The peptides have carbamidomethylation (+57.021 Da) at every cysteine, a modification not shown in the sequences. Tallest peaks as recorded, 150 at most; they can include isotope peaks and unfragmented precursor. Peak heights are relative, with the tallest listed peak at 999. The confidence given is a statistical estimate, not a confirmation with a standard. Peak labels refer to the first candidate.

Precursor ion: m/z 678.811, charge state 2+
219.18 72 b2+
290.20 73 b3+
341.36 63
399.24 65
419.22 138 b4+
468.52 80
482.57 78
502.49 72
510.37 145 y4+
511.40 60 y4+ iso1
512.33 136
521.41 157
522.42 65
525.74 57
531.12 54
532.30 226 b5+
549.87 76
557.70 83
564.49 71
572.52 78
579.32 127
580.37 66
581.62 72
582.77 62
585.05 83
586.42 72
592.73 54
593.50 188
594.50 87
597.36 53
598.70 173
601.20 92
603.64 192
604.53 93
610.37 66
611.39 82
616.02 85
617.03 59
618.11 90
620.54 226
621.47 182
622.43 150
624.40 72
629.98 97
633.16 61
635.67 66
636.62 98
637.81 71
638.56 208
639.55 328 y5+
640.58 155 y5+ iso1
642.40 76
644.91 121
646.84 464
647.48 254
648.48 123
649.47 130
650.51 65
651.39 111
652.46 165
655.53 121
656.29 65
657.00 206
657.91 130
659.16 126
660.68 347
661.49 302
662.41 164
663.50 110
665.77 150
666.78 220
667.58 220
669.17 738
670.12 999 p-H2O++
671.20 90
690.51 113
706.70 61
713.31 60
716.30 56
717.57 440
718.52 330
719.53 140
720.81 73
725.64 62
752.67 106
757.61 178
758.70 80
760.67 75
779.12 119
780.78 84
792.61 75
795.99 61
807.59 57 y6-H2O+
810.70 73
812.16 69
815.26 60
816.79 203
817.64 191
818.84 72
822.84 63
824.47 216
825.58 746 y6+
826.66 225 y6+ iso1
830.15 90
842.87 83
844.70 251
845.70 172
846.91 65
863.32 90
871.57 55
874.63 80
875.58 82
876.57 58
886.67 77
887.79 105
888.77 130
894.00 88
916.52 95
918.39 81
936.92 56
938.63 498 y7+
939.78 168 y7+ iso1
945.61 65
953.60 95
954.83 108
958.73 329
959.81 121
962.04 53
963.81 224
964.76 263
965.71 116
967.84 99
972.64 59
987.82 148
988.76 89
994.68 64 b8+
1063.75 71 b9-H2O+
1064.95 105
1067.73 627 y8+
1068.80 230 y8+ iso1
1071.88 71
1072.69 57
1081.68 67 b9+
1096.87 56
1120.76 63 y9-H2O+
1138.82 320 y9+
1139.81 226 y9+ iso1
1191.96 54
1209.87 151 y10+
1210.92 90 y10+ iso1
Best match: M[+15.9949]AAELWEFSEK
Estimated confidence: high, 99%
Modified residues: oxidation on M1 | Formula: C61H89N13O20S | Calculated monoisotopic mass: 1355.6068 Da | Bond coverage: 9 of 10 | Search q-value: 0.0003 | Neutral mass: 1355.607 Da

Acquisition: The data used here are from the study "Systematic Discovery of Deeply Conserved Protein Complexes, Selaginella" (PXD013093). Organism(s): Selaginella moellendorffii. Sample conditions: run type: fraction series; material: green tissue; extract: native protein extract, size exclusion chromatography; fraction: SEC fraction 30. The enzyme used for digestion was trypsin. Recorded on Orbitrap Fusion Lumos. Low-resolution MS/MS; allow 0.5 m/z on fragment masses.